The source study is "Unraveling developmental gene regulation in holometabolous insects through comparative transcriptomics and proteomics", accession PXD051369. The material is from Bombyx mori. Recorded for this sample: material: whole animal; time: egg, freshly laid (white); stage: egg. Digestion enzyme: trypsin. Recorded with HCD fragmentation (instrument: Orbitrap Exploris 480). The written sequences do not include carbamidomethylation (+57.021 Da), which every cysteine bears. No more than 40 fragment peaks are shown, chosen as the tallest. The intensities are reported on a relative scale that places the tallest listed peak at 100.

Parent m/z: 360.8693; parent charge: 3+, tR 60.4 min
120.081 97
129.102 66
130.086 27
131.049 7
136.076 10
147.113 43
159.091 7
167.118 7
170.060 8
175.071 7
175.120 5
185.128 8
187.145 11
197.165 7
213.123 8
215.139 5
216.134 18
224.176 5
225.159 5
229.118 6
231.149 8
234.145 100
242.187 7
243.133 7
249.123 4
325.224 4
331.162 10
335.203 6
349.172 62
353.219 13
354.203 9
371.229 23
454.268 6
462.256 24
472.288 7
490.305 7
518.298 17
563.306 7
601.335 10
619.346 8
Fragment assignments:
m/z 147.113: y1 +K
m/z 234.145: y2 +S
m/z 349.172: y3 +N[Deamidated]
m/z 462.256: y4 +I
m/z 563.306: y5 +T
m/z 242.187: b2 +KL
m/z 371.229: b3 +E
m/z 518.298: b4 +F
m/z 619.346: b5 +T
m/z 129.102: y1-H2O
m/z 130.086: y1-NH3
m/z 216.134: y2-H2O
m/z 331.162: y3-H2O
m/z 224.176: b2-H2O
m/z 225.159: b2-NH3
m/z 353.219: b3-H2O
m/z 354.203: b3-NH3
m/z 601.335: b5-H2O
m/z 490.305: a4
m/z 187.145: int. TI-CO
m/z 215.139: int. TI
m/z 229.118: int. IN[Deamidated]
m/z 243.133: int. LE
m/z 249.123: int. FT
m/z 120.081: imm. F
Likeliest peptide: KLEFTIN[Deamidated]SK, very strong, 99%
Mods: deamidation on N7 | Calculated mass: 1079.5863 Da | Measured neutral mass: 1079.586 Da